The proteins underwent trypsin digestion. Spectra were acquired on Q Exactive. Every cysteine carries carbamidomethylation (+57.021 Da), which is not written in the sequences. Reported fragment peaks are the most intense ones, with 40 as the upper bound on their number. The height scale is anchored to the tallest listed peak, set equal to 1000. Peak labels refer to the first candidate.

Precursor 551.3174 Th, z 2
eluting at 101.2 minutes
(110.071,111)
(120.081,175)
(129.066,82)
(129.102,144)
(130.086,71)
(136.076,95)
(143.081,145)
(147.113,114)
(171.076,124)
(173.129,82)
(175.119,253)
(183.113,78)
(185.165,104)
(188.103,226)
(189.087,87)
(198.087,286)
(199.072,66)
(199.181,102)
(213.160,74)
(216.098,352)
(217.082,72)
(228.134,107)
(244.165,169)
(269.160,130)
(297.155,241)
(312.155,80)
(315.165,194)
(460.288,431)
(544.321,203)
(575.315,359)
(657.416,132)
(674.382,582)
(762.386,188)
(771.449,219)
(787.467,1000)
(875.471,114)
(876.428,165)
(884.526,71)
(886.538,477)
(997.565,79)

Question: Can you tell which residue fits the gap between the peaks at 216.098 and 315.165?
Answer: Taking the difference yields 99.067, in agreement with valine (V), residue mass 99.068.

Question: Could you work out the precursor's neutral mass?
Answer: The calculation (m/z − 1.00728) × 2 returns 1100.620 Da.

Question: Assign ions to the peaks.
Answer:
175.119: y1
460.288: y4
575.315: y5
674.382: y6
787.467: y7
886.538: y8
216.098: b2
315.165: b3
198.087: b2-18
199.072: b2-17
297.155: b3-18
188.103: a2
185.165: internal VL-28
213.160: internal VL

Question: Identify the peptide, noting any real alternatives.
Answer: NTVLVDALTR (99%)

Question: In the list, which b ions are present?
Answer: b2 and b3.

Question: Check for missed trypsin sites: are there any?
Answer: Zero missed sites.

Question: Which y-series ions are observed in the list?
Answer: y1, y4, y5, y6, y7 and y8.